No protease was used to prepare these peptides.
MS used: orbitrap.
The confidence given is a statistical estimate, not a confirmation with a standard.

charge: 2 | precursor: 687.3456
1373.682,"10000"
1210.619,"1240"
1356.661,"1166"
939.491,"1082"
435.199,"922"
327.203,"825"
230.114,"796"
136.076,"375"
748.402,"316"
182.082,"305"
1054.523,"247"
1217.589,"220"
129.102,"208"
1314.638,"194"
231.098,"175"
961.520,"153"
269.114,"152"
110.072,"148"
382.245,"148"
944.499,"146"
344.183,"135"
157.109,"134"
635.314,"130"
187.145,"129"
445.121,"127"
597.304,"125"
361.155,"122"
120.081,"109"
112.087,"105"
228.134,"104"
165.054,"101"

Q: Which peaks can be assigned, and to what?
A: y1 +Y 182.08, y2 +S 269.11, y9 939.49, y10 +D 1054.52, y11 +Y 1217.59, b3 +RYD 435.20, b5 +SL 635.31, b6 +L 748.40, b8 +GR 961.52, b8-NH3 944.50, precursor 1373.68, imm R-NH3 112.09, imm Y 136.08

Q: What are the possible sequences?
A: RYDSLLGRSGSY
Estimated probability: 99%